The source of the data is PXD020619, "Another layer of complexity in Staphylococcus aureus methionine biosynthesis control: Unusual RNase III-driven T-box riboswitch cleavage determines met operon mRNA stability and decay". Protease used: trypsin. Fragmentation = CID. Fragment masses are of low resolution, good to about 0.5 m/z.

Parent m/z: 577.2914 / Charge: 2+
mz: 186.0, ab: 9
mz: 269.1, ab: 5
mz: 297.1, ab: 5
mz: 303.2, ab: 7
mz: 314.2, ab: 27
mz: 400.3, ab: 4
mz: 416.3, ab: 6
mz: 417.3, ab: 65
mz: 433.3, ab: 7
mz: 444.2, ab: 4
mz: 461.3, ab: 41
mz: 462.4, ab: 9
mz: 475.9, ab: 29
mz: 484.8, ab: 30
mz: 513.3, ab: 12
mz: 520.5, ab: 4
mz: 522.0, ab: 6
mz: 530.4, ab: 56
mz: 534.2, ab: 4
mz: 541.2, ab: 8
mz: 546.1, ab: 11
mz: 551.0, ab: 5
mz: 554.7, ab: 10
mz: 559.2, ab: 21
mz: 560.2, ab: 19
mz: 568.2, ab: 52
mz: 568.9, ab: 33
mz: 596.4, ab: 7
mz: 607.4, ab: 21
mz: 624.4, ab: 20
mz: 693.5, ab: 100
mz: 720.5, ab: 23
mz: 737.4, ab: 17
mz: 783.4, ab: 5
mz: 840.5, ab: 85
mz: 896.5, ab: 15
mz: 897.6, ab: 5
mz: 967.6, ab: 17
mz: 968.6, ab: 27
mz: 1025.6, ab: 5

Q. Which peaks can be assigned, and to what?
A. 186.0 (b(2)), 297.1 (b(3)-NH3), 303.2 (y(2)), 314.2 (b(3)), 400.3 (y(3)-NH3), 417.3 (y(3)), 433.3 (a(4)), 444.2 (b(4)-NH3), 461.3 (b(4)), 462.4 (b(4) M+1), 484.8 (y(7) 2+), 513.3 (y(4)-NH3 or y(8) 2+), 530.4 (y(4)), 568.2 (prec-H2O 2+), 596.4 (a(5)), 607.4 (b(5)-NH3), 624.4 (b(5)), 693.5 (y(5)), 720.5 (b(6)-NH3), 737.4 (b(6)), 840.5 (y(6)), 968.6 (y(7)), 1025.6 (y(8))

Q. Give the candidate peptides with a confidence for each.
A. [+57.0215]-AGQFYINQR, probability 0.85

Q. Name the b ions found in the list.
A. b2, b3, b4, b5 and b6.